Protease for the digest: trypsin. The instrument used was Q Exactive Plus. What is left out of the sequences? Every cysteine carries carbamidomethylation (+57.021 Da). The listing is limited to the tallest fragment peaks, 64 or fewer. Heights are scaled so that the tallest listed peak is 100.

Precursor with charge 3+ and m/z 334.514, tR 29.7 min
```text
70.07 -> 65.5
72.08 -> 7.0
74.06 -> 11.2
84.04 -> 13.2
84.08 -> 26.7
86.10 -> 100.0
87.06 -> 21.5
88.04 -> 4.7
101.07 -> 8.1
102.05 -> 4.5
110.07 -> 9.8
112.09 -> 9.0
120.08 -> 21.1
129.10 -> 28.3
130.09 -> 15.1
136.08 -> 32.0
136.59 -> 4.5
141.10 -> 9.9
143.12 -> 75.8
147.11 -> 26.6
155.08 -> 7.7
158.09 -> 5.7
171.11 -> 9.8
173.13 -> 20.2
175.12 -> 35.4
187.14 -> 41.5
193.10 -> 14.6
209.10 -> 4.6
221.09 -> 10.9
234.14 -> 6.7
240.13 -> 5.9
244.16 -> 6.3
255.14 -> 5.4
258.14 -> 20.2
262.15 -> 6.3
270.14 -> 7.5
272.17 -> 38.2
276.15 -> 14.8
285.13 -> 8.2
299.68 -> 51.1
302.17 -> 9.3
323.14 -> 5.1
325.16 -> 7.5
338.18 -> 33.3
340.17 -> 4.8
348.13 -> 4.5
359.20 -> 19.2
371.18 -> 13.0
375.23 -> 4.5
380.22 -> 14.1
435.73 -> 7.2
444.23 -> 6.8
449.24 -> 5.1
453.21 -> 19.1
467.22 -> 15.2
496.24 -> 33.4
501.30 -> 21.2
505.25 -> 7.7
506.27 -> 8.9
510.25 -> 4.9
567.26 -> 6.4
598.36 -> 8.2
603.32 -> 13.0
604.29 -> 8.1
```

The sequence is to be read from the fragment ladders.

Precursor record: m/z 334.514 | charge 3+ | neutral mass 1000.520 Da.

y ladder (C-terminus first), start = water + proton (19.018):
y1 175.12: +156.10 = R
y2 272.17: +97.05 = P
y3 359.20: +87.03 = S
y4 506.27: +147.07 = F
y5 603.32: +97.05 = P
From the final y ion to the whole peptide (MH+): 398.21 = unidentified residues

What the steps support is <gap 398.21>PFSPR; they leave the rest open.

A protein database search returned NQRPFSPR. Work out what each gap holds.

The gap of 398.21 is NQR, calculated 398.203.
The whole peptide comes to 1000.520 Da, against 1000.520 measured.

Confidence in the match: 0.99
Ion assignments: 70.07 = imm P | 84.04 = imm Q-NH3 | 87.06 = a1 | 101.07 = imm Q | 112.09 = imm R-NH3 | 120.08 = imm F | 136.59 = y2^2+ | 158.09 = y1-NH3 | 175.12 = y1 | 255.14 = y2-NH3 | 272.17 = y2 | 302.17 = y5^2+ | 359.20 = y3 | 380.22 = y6^2+ | 435.73 = y7-NH3^2+ | 506.27 = y4 | 603.32 = y5